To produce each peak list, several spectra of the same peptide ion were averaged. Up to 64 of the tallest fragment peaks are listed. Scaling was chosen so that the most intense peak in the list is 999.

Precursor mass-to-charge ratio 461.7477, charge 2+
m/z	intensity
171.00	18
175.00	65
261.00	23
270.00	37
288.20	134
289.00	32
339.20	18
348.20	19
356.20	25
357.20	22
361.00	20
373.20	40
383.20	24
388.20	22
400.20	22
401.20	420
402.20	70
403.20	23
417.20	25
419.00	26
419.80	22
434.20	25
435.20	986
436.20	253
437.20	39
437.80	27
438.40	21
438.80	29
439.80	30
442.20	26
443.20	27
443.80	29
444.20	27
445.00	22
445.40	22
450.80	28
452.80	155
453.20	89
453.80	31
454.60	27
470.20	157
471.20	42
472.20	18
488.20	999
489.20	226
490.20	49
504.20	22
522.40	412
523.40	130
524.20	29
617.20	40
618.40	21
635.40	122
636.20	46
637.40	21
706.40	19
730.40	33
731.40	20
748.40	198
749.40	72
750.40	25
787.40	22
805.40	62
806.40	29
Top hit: DTALSFLGV
Confidence in the match: firm
Modified residues: none | Calculated mass: 921.4807 Da | Matched intensity: 80% | Cleavages seen: 6 of 8 | Residues whose order the peaks leave open: D1-T2, F6-L7
Fragment assignments:
171.00	18	?
175.00	65	?
261.00	23	?
270.00	37	?
288.20	134	y3 or b3
289.00	32	?
339.20	18	?
348.20	19	?
356.20	25	?
357.20	22	?
361.00	20	?
373.20	40	a4
383.20	24	b4-18
388.20	22	?
400.20	22	?
401.20	420	b4
402.20	70	b4 isotope
403.20	23	?
417.20	25	?
419.00	26	?
419.80	22	?
434.20	25	?
435.20	986	y4
436.20	253	y4 isotope
437.20	39	?
437.80	27	?
438.40	21	?
438.80	29	?
439.80	30	?
442.20	26	?
443.20	27	?
443.80	29	?
444.20	27	?
445.00	22	?
445.40	22	?
450.80	28	?
452.80	155	precursor-18^2
453.20	89	?
453.80	31	?
454.60	27	?
470.20	157	b5-18
471.20	42	b5-18 isotope
472.20	18	?
488.20	999	b5
489.20	226	b5 isotope
490.20	49	?
504.20	22	?
522.40	412	y5
523.40	130	y5 isotope
524.20	29	?
617.20	40	?
618.40	21	?
635.40	122	y6
636.20	46	?
637.40	21	?
706.40	19	y7
730.40	33	b7-18
731.40	20	b7-18 isotope
748.40	198	b7
749.40	72	b7 isotope
750.40	25	?
787.40	22	b8-18
805.40	62	b8
806.40	29	b8 isotope

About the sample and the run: Organism: Danio rerio. The experiment used CID for fragmentation. Fragment m/z values are accurate only to about 0.5.